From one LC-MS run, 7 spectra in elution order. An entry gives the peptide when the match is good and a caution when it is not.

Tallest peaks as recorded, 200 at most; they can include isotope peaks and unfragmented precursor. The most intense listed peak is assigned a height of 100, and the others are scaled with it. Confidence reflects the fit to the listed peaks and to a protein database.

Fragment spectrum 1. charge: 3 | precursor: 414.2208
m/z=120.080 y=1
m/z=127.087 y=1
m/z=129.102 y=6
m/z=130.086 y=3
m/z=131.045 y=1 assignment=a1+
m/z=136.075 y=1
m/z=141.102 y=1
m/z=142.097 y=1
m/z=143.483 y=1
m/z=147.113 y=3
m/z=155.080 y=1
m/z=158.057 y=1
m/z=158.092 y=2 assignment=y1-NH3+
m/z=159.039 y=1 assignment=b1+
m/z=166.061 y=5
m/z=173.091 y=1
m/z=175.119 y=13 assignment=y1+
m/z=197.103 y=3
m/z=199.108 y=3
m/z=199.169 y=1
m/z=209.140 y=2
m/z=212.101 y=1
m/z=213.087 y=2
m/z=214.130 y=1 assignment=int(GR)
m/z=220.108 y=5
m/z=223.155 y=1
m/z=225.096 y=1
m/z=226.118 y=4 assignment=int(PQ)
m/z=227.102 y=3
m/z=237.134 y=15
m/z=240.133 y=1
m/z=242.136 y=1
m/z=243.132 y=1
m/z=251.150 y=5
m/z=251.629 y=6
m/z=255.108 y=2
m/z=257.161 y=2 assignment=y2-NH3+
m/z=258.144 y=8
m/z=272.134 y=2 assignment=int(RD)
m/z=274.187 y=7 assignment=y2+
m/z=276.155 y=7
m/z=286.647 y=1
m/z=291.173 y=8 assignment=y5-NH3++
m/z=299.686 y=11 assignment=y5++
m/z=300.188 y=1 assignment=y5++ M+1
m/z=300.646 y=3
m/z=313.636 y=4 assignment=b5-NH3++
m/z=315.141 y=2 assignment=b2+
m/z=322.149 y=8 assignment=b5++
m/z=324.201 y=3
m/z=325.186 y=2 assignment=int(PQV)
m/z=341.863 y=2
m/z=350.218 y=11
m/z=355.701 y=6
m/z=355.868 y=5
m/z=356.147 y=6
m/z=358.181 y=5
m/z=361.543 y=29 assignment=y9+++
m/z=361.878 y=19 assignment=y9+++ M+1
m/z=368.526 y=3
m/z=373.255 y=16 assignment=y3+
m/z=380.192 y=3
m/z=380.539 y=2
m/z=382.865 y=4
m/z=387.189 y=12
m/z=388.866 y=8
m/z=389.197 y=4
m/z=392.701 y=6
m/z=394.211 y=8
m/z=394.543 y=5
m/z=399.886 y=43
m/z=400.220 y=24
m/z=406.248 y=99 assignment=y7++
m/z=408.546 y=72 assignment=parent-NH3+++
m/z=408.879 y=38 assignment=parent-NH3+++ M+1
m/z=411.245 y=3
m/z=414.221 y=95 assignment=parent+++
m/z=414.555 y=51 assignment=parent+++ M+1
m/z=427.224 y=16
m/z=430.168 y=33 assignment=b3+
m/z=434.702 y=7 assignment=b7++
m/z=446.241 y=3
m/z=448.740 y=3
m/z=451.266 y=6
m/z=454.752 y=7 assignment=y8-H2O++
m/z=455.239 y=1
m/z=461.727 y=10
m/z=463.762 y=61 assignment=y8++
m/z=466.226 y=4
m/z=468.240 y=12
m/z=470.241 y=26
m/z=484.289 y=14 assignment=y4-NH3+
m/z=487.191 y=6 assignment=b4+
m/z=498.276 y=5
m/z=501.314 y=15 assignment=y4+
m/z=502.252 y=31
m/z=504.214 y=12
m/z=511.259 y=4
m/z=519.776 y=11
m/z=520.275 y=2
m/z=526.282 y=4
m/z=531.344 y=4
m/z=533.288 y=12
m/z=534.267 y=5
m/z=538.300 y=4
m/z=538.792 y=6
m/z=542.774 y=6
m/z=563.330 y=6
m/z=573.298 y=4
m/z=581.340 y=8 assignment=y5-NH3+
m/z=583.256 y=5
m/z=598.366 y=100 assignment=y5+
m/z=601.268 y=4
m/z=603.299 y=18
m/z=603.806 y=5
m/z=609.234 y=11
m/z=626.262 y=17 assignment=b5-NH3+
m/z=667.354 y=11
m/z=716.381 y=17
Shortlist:
- (carb)-DRDGRPQVVR, favoured
Neutral mass: 1239.641 Da

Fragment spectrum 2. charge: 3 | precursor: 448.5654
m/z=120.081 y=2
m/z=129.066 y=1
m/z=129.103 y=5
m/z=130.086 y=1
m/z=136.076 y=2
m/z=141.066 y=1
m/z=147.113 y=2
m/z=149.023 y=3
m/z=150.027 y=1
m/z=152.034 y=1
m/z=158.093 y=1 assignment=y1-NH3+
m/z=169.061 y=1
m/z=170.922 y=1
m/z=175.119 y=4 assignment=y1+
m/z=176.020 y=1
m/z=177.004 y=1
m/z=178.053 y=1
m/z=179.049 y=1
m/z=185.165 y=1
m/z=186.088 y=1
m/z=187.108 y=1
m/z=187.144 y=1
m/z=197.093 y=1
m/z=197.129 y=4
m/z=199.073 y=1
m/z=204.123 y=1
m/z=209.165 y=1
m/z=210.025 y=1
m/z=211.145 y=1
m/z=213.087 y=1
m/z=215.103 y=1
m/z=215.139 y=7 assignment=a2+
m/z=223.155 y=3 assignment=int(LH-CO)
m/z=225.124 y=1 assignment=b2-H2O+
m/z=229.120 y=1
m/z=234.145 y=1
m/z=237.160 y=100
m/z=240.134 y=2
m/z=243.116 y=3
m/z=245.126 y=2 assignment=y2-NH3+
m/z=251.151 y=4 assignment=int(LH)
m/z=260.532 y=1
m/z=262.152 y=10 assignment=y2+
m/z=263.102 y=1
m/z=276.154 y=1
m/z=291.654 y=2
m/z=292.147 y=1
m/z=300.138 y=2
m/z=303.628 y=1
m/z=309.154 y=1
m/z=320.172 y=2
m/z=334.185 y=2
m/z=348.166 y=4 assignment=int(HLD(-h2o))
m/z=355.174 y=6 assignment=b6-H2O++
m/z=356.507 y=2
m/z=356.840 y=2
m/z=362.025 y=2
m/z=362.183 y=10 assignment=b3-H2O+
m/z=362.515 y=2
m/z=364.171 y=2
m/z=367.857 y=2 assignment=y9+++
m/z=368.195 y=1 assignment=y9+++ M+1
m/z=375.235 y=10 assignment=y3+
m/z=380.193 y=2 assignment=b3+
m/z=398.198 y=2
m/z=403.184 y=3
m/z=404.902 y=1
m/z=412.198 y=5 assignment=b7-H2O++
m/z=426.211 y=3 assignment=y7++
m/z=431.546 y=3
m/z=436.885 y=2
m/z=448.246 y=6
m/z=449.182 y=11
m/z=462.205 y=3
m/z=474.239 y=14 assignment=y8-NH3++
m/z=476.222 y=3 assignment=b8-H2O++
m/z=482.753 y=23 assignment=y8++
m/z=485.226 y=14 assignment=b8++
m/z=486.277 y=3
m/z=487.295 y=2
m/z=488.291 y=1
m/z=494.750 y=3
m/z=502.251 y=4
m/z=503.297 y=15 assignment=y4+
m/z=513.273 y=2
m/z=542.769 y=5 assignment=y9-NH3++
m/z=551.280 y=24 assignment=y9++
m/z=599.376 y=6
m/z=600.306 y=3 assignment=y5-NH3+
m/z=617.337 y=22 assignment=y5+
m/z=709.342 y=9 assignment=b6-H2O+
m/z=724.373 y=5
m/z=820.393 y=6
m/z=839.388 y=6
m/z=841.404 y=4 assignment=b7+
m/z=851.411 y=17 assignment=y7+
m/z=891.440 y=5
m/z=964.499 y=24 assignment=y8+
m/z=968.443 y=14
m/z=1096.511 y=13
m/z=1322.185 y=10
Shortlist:
- ELHLD(-h2o)HNQISR, probable
Modifications: dehydration on D5; Molecular formula: C57H90N20O18; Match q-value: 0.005; Protein match: Fibromodulin (FMOD, Q06828); Location: 180-190; Neutral mass: 1342.674 Da

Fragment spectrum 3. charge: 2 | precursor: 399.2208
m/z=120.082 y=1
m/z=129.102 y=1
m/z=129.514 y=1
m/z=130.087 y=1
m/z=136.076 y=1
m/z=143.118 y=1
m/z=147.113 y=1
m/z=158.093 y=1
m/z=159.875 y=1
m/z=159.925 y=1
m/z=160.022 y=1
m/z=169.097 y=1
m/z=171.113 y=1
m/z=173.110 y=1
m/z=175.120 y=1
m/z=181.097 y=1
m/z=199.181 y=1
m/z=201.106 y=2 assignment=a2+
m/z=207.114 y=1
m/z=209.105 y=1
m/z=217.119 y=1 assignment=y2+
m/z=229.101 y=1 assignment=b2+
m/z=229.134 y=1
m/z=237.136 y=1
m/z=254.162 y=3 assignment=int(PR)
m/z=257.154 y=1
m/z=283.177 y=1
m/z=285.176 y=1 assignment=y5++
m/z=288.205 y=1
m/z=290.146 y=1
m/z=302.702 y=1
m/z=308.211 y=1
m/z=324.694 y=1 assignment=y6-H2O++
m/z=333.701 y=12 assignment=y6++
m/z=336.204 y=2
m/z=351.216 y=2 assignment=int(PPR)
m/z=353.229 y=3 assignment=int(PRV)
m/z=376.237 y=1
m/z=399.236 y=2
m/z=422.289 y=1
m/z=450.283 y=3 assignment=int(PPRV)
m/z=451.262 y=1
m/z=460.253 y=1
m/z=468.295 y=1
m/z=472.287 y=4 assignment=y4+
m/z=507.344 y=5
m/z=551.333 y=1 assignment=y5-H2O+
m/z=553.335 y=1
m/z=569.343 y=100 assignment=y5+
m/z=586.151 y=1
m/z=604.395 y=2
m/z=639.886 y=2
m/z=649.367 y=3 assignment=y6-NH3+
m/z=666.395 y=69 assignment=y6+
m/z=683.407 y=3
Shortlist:
- MPPRVPT, probable
Modifications: none; Molecular formula: C35H60N10O9S; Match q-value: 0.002; Protein match: Prolargin (PRELP, P51888); Location: 236-242; Neutral mass: 796.427 Da

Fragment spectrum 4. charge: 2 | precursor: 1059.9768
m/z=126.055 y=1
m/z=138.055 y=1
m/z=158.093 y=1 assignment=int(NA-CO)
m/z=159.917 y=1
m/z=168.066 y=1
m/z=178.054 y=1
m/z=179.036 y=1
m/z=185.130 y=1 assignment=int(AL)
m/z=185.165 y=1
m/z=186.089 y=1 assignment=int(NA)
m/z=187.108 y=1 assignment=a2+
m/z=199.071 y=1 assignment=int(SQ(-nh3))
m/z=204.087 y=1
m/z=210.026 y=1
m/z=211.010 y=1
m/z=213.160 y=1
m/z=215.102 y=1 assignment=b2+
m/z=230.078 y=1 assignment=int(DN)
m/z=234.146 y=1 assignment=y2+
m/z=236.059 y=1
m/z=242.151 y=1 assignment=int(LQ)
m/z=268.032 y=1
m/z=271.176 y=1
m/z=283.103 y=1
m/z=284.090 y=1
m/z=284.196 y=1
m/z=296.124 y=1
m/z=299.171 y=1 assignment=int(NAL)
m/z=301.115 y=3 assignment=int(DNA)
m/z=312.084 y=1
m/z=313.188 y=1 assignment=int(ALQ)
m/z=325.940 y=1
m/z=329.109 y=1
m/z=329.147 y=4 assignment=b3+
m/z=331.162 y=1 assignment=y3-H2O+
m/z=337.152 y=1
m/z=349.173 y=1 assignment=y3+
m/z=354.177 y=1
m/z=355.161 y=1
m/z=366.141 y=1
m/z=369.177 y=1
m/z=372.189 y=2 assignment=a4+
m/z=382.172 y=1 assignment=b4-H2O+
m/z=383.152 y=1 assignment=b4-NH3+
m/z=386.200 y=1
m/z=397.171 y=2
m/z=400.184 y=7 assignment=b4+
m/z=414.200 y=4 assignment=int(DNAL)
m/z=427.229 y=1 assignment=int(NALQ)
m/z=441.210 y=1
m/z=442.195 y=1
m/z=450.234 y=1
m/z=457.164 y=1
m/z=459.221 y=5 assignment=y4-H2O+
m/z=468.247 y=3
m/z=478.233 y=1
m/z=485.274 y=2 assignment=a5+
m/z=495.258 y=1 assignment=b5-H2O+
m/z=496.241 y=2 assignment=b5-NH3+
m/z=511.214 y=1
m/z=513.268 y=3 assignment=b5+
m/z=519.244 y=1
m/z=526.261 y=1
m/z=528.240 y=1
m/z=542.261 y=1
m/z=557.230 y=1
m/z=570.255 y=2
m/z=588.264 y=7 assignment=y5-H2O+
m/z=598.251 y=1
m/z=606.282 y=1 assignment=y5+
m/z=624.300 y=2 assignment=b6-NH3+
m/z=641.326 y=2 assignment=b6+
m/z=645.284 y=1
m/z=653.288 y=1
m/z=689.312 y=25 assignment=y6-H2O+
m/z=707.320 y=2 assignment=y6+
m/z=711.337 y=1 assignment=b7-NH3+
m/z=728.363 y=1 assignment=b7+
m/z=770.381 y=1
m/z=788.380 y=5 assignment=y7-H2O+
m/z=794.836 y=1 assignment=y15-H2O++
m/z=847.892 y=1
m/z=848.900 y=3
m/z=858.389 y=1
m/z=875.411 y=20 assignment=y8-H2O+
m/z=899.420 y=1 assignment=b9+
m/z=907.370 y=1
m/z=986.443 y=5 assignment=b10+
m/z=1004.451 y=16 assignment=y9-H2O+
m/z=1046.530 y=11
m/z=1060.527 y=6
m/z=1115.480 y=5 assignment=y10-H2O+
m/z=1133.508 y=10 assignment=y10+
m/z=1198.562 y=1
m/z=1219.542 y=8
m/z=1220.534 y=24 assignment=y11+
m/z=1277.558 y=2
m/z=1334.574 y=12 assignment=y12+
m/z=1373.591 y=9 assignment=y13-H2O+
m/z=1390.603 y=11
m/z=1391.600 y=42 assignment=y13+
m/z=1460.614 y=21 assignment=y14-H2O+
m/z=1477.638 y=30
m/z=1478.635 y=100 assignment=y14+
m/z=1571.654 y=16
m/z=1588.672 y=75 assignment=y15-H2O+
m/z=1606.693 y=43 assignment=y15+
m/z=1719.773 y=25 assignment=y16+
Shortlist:
- VDNALQSGNSQ(-nh3)ESVTEQDSK, uncertain
Neutral mass: 2117.939 Da

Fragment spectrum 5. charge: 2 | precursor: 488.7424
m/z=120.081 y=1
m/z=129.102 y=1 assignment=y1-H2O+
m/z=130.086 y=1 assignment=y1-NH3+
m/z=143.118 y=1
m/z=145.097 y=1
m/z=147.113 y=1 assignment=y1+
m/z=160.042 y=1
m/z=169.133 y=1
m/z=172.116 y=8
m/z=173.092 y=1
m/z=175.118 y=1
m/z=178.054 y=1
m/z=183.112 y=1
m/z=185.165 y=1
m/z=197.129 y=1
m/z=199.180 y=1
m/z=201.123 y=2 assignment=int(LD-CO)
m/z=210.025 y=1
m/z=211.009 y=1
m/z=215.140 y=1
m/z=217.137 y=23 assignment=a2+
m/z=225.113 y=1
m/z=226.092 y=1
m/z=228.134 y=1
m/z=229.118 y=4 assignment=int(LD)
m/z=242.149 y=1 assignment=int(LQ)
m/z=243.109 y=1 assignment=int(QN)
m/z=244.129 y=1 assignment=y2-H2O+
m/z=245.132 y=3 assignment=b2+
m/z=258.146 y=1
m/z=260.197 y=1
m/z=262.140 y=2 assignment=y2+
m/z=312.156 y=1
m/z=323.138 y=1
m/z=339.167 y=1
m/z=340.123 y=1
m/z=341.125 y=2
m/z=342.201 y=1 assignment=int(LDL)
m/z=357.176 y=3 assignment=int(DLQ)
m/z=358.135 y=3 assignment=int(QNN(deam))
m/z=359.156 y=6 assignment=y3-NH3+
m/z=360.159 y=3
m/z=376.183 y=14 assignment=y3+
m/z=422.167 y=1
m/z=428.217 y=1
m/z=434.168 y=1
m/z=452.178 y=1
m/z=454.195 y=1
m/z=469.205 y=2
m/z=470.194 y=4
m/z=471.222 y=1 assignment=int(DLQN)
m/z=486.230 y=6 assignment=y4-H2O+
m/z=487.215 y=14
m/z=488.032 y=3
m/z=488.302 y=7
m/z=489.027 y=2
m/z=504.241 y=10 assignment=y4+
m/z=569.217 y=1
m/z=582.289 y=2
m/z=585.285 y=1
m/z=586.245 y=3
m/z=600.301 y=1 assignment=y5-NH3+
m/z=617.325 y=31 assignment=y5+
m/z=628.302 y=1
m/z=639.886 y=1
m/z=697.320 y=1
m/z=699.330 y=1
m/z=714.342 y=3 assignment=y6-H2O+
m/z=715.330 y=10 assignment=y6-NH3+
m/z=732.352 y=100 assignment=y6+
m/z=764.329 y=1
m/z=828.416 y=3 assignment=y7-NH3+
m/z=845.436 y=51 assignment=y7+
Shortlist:
- MLDLQNN(deam)K, secure
Modifications: deamidation on N7; Molecular formula: C40H69N11O15S; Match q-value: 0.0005; Protein match: Asporin (ASPN, Q9BXN1); Location: 106-113; Neutral mass: 975.470 Da

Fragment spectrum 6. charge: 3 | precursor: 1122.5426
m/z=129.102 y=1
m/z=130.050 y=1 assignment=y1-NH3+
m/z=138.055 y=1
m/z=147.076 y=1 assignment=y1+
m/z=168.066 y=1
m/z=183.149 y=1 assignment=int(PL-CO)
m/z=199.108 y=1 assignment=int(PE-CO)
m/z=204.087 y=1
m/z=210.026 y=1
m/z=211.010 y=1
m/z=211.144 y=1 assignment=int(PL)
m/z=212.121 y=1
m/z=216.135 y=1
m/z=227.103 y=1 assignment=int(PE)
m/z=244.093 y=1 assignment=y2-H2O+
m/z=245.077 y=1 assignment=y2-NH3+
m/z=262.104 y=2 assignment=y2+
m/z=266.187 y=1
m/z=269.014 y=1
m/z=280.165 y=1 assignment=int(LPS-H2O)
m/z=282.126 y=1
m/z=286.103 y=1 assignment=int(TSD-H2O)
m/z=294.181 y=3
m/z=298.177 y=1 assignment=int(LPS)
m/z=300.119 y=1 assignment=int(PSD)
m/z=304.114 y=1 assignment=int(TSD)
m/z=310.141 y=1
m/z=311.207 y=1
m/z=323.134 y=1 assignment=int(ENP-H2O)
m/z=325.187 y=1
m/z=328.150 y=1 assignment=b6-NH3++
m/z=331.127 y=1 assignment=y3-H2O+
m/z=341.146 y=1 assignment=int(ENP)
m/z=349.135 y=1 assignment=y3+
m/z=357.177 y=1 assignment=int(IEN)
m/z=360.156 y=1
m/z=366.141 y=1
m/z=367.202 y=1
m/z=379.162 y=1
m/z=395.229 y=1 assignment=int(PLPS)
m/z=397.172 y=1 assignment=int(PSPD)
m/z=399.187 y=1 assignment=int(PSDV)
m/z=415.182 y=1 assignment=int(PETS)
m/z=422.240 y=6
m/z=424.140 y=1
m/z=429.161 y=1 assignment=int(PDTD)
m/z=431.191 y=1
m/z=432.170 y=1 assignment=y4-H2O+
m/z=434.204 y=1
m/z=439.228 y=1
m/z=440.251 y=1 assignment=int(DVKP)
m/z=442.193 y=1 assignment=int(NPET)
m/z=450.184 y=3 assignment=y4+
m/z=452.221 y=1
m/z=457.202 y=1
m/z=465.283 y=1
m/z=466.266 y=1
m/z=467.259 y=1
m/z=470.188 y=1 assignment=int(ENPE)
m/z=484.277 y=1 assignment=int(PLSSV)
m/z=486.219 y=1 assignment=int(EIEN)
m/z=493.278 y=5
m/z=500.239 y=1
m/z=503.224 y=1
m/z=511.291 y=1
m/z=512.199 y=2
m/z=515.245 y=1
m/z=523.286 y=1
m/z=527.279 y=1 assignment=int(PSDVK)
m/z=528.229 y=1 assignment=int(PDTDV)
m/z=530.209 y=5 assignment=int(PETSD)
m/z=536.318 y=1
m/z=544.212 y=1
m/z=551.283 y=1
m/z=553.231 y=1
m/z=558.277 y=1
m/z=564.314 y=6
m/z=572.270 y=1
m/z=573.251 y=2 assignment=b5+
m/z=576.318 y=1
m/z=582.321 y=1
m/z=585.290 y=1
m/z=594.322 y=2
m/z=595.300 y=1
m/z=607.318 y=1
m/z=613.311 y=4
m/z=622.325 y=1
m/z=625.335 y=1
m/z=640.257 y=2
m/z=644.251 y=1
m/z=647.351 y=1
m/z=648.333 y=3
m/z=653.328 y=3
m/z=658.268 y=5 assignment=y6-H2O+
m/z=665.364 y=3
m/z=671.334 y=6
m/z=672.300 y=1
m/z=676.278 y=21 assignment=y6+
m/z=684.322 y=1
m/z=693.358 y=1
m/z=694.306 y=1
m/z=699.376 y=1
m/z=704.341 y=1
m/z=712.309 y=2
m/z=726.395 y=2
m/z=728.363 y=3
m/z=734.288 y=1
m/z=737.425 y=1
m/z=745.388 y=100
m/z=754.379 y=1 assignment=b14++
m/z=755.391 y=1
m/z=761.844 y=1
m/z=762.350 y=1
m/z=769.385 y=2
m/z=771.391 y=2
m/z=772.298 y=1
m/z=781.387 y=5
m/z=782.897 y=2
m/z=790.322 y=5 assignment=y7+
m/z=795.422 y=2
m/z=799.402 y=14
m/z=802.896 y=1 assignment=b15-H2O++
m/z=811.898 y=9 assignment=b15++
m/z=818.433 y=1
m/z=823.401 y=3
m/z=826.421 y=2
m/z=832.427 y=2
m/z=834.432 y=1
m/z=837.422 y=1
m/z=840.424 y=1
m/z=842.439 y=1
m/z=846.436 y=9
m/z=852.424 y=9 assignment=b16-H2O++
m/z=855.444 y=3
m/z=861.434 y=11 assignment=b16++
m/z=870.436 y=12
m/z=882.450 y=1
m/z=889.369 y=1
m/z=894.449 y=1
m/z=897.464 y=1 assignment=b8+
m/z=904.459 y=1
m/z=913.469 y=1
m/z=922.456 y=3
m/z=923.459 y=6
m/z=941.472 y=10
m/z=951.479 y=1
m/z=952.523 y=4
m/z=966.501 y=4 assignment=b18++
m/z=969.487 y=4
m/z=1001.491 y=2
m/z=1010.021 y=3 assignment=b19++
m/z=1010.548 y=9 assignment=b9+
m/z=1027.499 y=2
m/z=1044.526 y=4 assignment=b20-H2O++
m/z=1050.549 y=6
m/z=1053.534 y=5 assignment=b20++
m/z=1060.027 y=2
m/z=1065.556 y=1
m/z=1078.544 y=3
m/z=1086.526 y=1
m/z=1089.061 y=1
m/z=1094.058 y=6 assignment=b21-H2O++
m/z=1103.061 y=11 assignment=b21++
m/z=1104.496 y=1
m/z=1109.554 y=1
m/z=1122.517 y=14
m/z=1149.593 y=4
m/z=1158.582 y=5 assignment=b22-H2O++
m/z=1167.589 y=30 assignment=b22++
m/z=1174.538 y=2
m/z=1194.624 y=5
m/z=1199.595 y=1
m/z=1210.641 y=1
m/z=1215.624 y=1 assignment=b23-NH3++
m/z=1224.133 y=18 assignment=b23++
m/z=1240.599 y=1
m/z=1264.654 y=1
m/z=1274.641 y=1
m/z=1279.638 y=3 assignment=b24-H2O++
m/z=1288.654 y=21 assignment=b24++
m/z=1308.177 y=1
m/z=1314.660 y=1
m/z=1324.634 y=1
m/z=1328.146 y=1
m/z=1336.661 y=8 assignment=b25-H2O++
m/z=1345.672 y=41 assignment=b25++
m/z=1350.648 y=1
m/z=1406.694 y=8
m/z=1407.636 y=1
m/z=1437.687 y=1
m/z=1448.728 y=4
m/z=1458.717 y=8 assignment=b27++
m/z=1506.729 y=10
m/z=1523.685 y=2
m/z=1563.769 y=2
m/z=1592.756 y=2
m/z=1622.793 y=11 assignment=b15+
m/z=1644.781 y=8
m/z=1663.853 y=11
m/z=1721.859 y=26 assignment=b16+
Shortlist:
- K(cm)SPSDVKPLPSPDTDVPLSSVEIENPETSDQ, favoured
- KSPSDVK(cm)PLPSPDTDVPLSSVEIENPETSDQ, outside chance
The peaks do not settle the modification site.
Neutral mass: 3364.606 Da

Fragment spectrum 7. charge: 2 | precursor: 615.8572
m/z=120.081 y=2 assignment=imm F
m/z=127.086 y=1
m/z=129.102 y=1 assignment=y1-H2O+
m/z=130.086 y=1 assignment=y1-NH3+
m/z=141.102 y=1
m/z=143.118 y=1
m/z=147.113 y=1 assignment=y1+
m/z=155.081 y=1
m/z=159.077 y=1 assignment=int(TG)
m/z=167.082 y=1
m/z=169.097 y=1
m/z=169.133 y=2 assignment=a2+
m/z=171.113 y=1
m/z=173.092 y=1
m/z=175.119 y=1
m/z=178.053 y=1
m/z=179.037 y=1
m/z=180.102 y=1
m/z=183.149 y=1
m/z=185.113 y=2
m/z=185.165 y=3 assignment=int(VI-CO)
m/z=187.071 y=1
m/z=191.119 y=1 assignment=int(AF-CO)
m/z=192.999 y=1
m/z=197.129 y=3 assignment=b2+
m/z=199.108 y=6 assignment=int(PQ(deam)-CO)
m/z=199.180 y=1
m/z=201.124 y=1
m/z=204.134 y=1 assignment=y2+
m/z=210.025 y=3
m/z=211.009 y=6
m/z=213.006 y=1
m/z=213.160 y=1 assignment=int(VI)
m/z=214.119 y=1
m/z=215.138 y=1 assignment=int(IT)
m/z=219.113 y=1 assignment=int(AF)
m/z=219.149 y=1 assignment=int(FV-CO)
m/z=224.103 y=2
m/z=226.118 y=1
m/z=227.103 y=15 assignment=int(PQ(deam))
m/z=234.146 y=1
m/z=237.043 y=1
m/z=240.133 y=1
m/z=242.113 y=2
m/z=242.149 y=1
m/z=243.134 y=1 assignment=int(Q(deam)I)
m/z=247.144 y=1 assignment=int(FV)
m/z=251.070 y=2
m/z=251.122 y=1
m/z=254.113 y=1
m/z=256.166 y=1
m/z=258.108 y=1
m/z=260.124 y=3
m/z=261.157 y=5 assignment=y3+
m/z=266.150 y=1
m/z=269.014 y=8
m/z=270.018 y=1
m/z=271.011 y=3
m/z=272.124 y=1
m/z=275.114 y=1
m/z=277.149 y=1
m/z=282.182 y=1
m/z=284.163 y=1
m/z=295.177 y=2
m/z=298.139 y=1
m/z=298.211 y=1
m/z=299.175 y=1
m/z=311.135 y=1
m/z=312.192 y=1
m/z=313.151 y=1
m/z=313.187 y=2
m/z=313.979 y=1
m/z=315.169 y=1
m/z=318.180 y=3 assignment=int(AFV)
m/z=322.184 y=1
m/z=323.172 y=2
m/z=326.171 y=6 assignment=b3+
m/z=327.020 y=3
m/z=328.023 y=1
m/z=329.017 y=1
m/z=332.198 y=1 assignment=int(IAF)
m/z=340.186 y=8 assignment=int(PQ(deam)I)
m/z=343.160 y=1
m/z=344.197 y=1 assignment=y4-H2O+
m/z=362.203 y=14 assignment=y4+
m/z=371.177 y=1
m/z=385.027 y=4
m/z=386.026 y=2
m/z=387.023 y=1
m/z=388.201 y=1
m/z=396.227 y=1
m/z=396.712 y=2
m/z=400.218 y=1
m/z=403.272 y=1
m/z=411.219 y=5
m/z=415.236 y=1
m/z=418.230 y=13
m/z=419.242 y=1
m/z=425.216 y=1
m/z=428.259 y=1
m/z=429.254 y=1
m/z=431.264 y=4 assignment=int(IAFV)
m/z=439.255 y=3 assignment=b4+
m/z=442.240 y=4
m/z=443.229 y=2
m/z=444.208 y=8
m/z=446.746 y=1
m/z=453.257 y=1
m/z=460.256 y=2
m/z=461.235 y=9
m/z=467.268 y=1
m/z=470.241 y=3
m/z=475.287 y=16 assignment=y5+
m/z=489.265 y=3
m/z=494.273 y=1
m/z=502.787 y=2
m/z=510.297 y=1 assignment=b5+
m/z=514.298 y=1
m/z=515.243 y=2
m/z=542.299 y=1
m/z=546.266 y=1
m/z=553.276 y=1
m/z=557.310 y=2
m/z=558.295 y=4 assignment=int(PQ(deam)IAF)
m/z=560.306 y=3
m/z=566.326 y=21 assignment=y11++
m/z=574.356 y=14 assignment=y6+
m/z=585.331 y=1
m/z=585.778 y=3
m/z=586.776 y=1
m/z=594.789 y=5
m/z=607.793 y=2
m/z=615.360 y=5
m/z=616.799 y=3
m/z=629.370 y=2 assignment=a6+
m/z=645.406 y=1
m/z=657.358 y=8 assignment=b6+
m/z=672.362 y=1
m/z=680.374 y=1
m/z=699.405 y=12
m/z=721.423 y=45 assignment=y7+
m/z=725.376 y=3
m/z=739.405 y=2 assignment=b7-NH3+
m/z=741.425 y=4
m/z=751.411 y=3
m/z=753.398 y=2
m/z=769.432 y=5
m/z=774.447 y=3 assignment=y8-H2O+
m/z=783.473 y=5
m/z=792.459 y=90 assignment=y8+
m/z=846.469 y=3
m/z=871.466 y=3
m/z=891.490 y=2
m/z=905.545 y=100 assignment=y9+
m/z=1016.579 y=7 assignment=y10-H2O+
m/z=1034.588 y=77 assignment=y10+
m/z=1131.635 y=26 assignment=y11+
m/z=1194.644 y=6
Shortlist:
- VPQ(deam)IAFVITGGK, secure
Modifications: deamidation on Q3; Molecular formula: C58H95N13O16; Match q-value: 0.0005; Protein match: Collagen alpha-3(VI) chain (COL6A3, P12111); Location: 1743-1754; Neutral mass: 1229.700 Da

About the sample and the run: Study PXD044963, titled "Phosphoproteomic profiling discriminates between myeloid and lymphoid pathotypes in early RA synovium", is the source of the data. Sample species: Homo sapiens. Conditions of this sample: material: synovial tissue biopsy; clinical group: rheumatoid arthritis, myeloid pathotype; treatment: none (treatment-naive); extract: total proteome. The peptides result from digestion with trypsin. The instrument used was Q Exactive.